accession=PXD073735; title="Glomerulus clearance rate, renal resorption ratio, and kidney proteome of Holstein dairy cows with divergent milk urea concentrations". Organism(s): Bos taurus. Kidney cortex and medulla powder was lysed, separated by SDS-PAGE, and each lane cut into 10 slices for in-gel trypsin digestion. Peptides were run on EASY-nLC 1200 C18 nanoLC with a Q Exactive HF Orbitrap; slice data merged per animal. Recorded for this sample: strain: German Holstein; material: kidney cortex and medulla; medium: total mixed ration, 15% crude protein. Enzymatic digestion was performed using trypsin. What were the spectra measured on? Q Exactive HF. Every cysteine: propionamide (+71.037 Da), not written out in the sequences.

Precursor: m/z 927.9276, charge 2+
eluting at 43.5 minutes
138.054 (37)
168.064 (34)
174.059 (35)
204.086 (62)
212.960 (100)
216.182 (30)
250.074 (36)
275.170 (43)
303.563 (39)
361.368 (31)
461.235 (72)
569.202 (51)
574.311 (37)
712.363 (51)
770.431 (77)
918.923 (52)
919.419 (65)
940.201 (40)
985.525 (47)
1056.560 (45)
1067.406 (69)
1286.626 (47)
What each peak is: 275.170 = y2; 461.235 = y4; 574.311 = y5; 770.431 = y7; 985.525 = y10; 1056.560 = y11; 712.363 = y14(2+); 174.059 = b1; 569.202 = b4; 1067.406 = b10-H2O; 918.923 = p-H2O(2+); 919.419 = p-NH3(2+)
Hits:
#1 [Acetyl]-MEEHTEAGSAPVLGEQK	confident, 99%
PTMs: acetylation on the N-terminus
Precursor error: -3.2 ppm
Intensity explained: 59%
Cleavages seen: 9 of 16
Source protein: Sodium/glucose cotransporter 2 (SLC5A2, Q6XUI1)
Species: Bos taurus
Measured neutral mass: 1853.841 Da
Order not fixed by the main ion series: T5-E6, G8-A10, P11-V12, G14-E15, Q16-K17